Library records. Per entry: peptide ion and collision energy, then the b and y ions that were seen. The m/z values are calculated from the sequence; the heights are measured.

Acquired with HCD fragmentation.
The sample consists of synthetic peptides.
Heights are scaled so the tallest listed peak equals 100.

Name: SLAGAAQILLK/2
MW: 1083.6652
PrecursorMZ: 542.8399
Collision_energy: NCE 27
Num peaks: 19
147.113 7 y1
201.123 71 b2
260.197 7 y2
272.160 15 b3
329.182 4 b4
373.281 6 y3
378.753 3 y7(2+)
400.219 3 b5
407.263 1 y8(2+)
442.782 13 y9(2+)
486.365 4 y4
499.324 2 y10(2+)
614.424 8 y5
685.461 25 y6
712.399 1 b8
756.498 12 y7
813.519 56 y8
825.483 1 b9
884.556 100 y9

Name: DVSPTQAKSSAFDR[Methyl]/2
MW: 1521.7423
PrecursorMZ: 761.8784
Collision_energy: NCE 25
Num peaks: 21
189.135 13 y1
215.103 7 b2
302.135 5 b3
500.235 1 b5
512.265 5 y9(2+)
609.299 4 y5
610.301 2 b12(2+)
611.315 100 y11(2+)
628.294 2 b6
654.831 75 y12(2+)
696.331 21 y6
699.331 9 b7
704.365 30 y13(2+)
824.426 17 y7
827.426 2 b8
895.463 15 y8
914.458 2 b9
1023.522 6 y9
1221.622 11 y11
1308.654 2 y12
1334.622 9 b13

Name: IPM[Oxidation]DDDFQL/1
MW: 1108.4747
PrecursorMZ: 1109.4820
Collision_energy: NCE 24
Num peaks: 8
358.180 3 b3
473.206 7 b4
588.233 12 b5
703.260 36 b6
850.329 47 b7
899.345 13 y7
978.387 100 b8
996.398 59 y8

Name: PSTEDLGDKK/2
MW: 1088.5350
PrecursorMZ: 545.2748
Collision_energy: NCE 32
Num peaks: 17
147.113 34 y1
185.092 37 b2
275.208 61 y2
286.140 2 b3
390.235 2 y3
415.182 5 b4
447.256 15 y4
496.748 12 y9(2+)
530.209 32 b5
560.340 32 y5
643.293 2 b6
675.367 27 y6
804.410 24 y7
815.342 22 b8
905.457 71 y8
943.437 7 b9
992.490 100 y9

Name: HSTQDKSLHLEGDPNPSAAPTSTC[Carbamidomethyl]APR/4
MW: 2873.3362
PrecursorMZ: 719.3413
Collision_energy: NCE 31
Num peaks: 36
225.098 5 b2
272.172 3 y2
343.209 2 y3
445.213 32 y8(2+)
480.732 6 y9(2+)
483.564 4 b13(3+)
503.239 3 y4
515.915 2 b14(3+)
516.251 1 y10(2+)
517.754 2 b9(2+)
553.929 11 b15(3+)
569.231 4 b5
574.296 3 b10(2+)
586.280 2 b16(3+)
604.287 13 y5
608.293 5 y12(2+)
615.290 3 b17(3+)
638.818 4 b11(2+)
638.970 1 b18(3+)
662.649 1 b19(3+)
691.319 13 y6
724.842 33 b13(2+)
773.368 7 b14(2+)
792.367 11 y7
830.390 86 b15(2+)
889.420 100 y8
922.432 3 b17(2+)
957.951 6 b18(2+)
960.457 14 y9
993.469 11 b19(2+)
1031.494 13 y10
1034.501 2 b9
1118.526 2 y11
1147.585 2 b10
1215.579 2 y12
1448.676 3 b13

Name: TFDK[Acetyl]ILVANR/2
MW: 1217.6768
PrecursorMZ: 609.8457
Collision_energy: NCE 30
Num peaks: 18
175.119 6 y1
249.123 19 b2
289.162 10 y2
360.199 44 y3
364.150 8 b3
428.274 4 y7(2+)
459.267 49 y4
485.788 4 y8(2+)
534.256 30 b4
559.322 4 y9(2+)
572.352 100 y5
647.340 13 b5
685.436 63 y6
760.424 6 b6
855.541 27 y7
859.492 2 b7
970.568 77 y8
1117.636 2 y9

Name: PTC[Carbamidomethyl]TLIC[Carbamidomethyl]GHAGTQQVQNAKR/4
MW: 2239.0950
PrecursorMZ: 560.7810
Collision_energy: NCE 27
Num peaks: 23
175.119 11 y1
199.108 44 b2
488.294 44 y4
520.736 22 b9(2+)
556.618 22 y15(3+)
565.307 33 y10(2+)
573.270 22 b5
594.313 22 y16(3+)
600.826 33 y11(2+)
616.353 100 y5
627.995 33 y17(3+)
635.289 11 b12(2+)
669.355 11 y12(2+)
681.339 89 y18(3+)
686.354 11 b6
697.866 33 y13(2+)
699.319 44 b13(2+)
715.021 67 y19(3+)
763.348 56 b14(2+)
777.881 56 y14(2+)
834.423 44 y15(2+)
890.965 11 y16(2+)
941.489 22 y17(2+)

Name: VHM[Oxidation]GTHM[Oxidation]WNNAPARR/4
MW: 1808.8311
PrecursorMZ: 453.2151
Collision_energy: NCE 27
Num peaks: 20
175.119 6 y1
237.135 62 b2
250.159 3 y4(2+)
340.153 21 b6(2+)
342.699 6 y6(2+)
377.854 9 y9(3+)
384.170 6 b3
399.720 24 y7(2+)
413.670 9 b7(2+)
414.171 6 b10(3+)
423.540 18 y10(3+)
476.230 21 y12(3+)
492.760 62 y8(2+)
499.310 18 y4
525.242 100 y13(3+)
566.277 53 y9(2+)
570.928 62 y14(3+)
620.753 9 b10(2+)
634.807 9 y10(2+)
713.841 12 y12(2+)

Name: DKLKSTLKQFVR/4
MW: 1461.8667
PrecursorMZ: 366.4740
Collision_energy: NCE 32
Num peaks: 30
175.119 67 y1
211.132 4 y3(2+)
243.158 2 b4(2+)
244.129 25 b2
264.169 1 y6(3+)
274.187 57 y2
275.161 1 y4(2+)
286.674 5 b5(2+)
337.198 2 b6(2+)
339.208 42 y5(2+)
348.213 1 b9(3+)
357.213 24 b3
369.561 2 y9(3+)
395.750 16 y6(2+)
407.256 4 y10(3+)
421.256 100 y3
430.259 6 b11(3+)
446.274 12 y7(2+)
449.954 2 y11(3+)
485.308 5 b4
489.790 25 y8(2+)
549.314 84 y4
553.838 12 y9(2+)
572.340 1 b5
673.388 2 b6
677.409 32 y5
786.472 3 b7
790.493 9 y6
891.541 2 y7
978.573 2 y8

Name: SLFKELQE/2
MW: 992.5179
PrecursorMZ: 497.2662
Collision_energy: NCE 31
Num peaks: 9
148.060 43 y1
201.123 62 b2
276.119 15 y2
348.192 7 b3
389.203 11 y3
605.329 21 b5
646.341 49 y5
718.413 26 b6
793.409 100 y6

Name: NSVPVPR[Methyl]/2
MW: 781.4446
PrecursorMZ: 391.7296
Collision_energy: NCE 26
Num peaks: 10
189.135 3 y1
202.082 11 b2
241.658 10 y4(2+)
286.187 4 y2
291.192 1 y5(2+)
301.151 13 b3
385.256 1 y3
482.309 100 y4
581.377 7 y5
668.409 1 y6

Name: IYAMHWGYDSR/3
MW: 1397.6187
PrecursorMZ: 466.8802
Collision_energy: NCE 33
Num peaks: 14
175.119 7 y1
262.151 100 y2
277.155 5 b2
348.192 2 b3
377.178 4 y3
460.704 47 y7(2+)
526.224 13 y8(2+)
540.241 4 y4
561.743 16 y9(2+)
597.263 52 y5
643.275 20 y10(2+)
783.342 65 y6
920.401 16 y7
1051.441 4 y8